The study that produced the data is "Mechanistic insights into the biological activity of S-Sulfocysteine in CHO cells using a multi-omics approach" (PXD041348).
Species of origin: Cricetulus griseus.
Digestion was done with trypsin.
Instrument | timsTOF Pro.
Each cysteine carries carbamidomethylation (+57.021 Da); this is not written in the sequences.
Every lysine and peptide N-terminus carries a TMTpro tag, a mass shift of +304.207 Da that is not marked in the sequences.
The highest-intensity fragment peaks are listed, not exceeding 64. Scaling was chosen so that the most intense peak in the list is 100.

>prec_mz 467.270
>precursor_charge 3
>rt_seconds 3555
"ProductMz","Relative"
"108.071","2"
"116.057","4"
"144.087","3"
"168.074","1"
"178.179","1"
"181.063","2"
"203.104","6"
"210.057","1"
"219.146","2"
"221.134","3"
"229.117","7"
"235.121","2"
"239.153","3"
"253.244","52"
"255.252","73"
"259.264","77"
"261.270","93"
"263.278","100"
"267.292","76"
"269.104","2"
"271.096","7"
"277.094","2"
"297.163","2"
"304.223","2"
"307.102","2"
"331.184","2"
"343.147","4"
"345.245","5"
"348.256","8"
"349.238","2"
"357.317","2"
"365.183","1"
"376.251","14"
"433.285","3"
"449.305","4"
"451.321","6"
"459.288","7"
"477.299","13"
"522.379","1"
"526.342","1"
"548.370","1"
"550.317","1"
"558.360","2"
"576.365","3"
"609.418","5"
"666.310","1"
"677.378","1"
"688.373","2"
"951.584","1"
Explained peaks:
mz,ion
348.256,a1
376.251,b1
449.305,a2
451.321,y1
459.288,b2-H2O
477.299,b2
548.370,a3
558.360,b3-H2O
576.365,b3
677.378,y3-H2O
Proposed peptide: ATVEDEK - 90%
Modifications: only the fixed ones | Intensity explained: 10% | Bond coverage: 4 of 6 | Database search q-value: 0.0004